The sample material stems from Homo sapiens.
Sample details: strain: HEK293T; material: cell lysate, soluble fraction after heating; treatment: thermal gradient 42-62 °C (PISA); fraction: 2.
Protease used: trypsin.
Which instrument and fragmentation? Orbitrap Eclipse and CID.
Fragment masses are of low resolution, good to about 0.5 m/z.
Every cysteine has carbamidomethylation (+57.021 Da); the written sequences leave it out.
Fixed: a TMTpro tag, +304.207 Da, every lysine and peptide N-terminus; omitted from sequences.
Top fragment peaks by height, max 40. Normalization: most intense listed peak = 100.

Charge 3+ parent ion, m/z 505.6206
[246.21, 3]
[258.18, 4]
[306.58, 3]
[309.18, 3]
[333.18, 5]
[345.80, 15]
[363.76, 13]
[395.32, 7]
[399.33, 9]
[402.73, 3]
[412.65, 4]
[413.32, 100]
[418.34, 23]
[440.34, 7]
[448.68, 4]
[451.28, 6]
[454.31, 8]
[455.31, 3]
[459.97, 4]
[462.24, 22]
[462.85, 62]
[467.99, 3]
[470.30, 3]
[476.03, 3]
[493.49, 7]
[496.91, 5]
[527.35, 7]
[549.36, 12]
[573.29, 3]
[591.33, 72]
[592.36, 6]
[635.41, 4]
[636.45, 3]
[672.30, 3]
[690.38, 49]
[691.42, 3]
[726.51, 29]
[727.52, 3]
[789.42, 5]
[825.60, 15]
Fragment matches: 246.21 (y2), 333.18 (y3), 462.24 (y4), 591.33 (y5), 690.38 (y6), 345.80 (y6^2+), 789.42 (y7), 395.32 (y7^2+), 549.36 (y10^2+), 418.34 (b1), 726.51 (b4), 363.76 (b4^2+), 825.60 (b5), 413.32 (b5^2+), 462.85 (b6^2+), 527.35 (b7^2+), 635.41 (b9^2+), 573.29 (y5-18), 592.36 (y5 M+1), 691.42 (y6 M+1), 727.52 (b4 M+1)
Peptide call: LPPNVVEESAR (prob. 0.99)
Modified residues: only the fixed ones
Precursor mass error: -1.7 ppm
Explained intensity: 84%
Cleavages seen: 7 of 10
Residues whose order the peaks leave open: P2-N4, A10-R11